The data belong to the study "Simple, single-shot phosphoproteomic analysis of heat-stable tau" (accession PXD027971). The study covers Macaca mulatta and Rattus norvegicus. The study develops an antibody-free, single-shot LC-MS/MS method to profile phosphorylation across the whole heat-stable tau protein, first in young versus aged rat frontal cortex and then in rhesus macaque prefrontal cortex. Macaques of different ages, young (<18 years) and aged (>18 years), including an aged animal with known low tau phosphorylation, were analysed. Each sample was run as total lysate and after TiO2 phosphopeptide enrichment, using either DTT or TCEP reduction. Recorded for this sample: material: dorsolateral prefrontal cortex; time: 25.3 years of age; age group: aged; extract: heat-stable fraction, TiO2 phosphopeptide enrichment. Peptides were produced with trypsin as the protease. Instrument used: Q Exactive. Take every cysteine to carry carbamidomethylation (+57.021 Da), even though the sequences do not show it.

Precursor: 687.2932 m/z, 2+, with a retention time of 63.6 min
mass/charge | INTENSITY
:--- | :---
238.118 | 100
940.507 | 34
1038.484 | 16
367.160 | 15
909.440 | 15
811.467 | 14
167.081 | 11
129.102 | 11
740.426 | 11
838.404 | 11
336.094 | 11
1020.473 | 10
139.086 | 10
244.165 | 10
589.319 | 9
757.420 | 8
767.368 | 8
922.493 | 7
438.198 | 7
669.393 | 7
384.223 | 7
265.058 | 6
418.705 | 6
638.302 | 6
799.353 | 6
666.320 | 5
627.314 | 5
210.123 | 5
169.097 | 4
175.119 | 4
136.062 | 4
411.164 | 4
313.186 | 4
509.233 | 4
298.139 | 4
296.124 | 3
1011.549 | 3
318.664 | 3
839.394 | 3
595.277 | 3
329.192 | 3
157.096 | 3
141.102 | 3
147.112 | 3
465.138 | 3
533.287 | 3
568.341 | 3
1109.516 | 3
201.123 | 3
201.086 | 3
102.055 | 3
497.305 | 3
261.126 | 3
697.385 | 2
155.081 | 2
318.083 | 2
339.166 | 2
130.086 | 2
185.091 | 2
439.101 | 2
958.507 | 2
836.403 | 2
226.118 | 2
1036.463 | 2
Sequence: S(+79.97)PAEAATALAS(+79.97)PK - very high, 99%
Modifications: phosphorylation on S1 and phosphorylation on S11 | Monoisotopic mass: 1372.5677 Da | Error: +3.0 ppm | Explained intensity: 77% | Protein: Neural cell adhesion molecule 1 (NCAM1, A0A1D5R867) | Residues: 996-1008 | Order not fixed by the main ion series: S1-P2, L9-A10
Assignments: 238.118 b3-H3PO4, 940.507 y10-H3PO4, 1038.484 y10, 367.160 b4-H3PO4, 909.440 y9, 811.467 y9-H3PO4, 167.081 b2-H3PO4, 129.102 y1-H2O, 740.426 y8-H3PO4, 838.404 y8, 336.094 b3, 1020.473 y10-H2O, 244.165 y2, 767.368 y7, 438.198 b5-H3PO4, 669.393 y7-H3PO4, 384.223 y4-H3PO4, 265.058 b2, 638.302 precursor-H3PO4(2+), 666.320 y6, 169.097 internal PA, 411.164 y3, 313.186 y3-H3PO4, 509.233 b6-H3PO4, 298.139 internal PAE, 1011.549 y11-H3PO4, 595.277 y5, 141.102 internal PA-CO, 147.112 y1, 465.138 b4, 568.341 y6-H3PO4, 1109.516 y11, 201.086 internal AE, 102.055 imm(E), 497.305 y5-H3PO4, 318.083 b3-H2O, 130.086 y1-NH3